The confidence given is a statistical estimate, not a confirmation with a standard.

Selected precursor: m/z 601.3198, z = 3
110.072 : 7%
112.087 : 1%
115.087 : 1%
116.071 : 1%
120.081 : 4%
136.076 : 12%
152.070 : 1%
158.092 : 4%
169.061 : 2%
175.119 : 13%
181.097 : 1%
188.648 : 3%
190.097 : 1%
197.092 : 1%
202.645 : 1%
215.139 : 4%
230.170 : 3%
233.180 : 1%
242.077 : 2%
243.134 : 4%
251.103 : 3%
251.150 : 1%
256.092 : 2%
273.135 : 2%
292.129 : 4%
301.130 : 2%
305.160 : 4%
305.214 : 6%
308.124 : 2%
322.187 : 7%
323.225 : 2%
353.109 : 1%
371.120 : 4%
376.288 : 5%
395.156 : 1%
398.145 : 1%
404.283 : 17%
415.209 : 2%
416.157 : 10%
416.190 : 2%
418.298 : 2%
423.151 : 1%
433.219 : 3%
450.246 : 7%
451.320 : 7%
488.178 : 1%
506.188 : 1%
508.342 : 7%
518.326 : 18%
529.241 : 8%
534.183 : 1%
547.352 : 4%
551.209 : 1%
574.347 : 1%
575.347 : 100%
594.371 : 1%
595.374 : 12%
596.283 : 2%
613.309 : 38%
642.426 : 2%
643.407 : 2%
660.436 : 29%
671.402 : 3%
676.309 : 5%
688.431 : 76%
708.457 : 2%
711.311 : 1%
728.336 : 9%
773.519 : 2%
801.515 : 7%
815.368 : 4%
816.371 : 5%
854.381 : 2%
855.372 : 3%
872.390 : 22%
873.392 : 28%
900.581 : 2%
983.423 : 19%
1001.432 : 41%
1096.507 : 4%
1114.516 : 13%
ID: [TMTpro]-VNGLIEGSDYQFR [99%]
Modifications: a TMTpro tag on the N-terminus; Formula: C74[13C]7H125N19[15N]2O25; Share of listed intensity explained: 76%; Bond coverage: 12 of 12; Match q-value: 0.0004; From protein: Titin (TTN, A0A9F5I8Y1); Measured neutral mass: 1800.938 Da
Peak identities: 175.119 is y1+, 322.187 is y2+, 450.246 is y3+, 613.309 is y4+, 728.336 is y5+, 815.368 is y6+, 872.390 is y7+, 1001.432 is y8+, 1114.516 is y9+, 404.283 is b1+, 518.326 is b2+, 575.347 is b3+, 688.431 is b4+, 801.515 is b5+, 158.092 is y1-NH3+, 305.160 is y2-NH3+, 433.219 is y3-NH3+, 596.283 is y4-NH3+, 711.311 is y5-NH3+, 854.381 is y7-H2O+, 983.423 is y8-H2O+, 1096.507 is y9-H2O+, 671.402 is b4-NH3+, 376.288 is a1+, 547.352 is a3+, 660.436 is a4+, 773.519 is a5+, 215.139 is int. IE-CO, 243.134 is int. IE, 292.129 is int. YQ, 423.151 is int. GSDY, 112.087 is R-NH3 immonium, 120.081 is F immonium, 136.076 is Y immonium, 305.214 is intact tag

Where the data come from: Sample source (organism): Python bivittatus. The sample: material: heart ventricle tissue; mixed: pooled feeding timepoints (TMT multiplex). The protease used was trypsin. Instrument | Q Exactive HF-X. Fragment m/z values are singly charged equivalents where a charge could be assigned, and as recorded otherwise.